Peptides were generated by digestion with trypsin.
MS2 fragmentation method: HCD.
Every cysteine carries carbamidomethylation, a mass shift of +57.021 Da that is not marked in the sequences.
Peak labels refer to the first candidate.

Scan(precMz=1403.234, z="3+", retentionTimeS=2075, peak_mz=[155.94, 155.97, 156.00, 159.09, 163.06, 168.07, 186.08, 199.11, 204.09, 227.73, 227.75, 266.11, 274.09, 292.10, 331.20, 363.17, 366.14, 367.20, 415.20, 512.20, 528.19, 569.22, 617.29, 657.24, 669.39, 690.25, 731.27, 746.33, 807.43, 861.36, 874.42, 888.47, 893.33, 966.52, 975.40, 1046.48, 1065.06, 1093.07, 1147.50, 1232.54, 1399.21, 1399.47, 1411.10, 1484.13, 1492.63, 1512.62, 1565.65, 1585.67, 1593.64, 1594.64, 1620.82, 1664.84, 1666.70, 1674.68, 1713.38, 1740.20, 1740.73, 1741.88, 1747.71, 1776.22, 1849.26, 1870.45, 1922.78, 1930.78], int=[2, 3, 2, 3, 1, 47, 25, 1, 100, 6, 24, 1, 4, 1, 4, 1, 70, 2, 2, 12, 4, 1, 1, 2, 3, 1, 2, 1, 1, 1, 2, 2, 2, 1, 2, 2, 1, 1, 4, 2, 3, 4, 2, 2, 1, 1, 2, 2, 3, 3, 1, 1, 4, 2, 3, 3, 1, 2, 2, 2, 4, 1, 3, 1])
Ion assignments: y3 at 367.20, y5 at 617.29, y6 at 746.33, y7 at 861.36, y8 at 975.40, y11 at 1232.54, b3 at 415.20, HexNAc-2H2O oxonium at 168.07, HexNAc-H2O oxonium at 186.08, HexNAc oxonium at 204.09, NeuAc-H2O oxonium at 274.09, NeuAc oxonium at 292.10, HexHexNAc oxonium at 366.14, Hex2HexNAc oxonium at 528.19, HexHexNAcNeuAc oxonium at 657.24, Y1++ at 1147.50, Y4++ at 1411.10, immonium W at 159.09
Best candidate: LDWLGNCSGLNDESYGYK carrying about 2117 Da of N-glycan of unsettled composition
ID confidence: 90%
Other possibilities: none
Precursor neutral mass: 4206.680 Da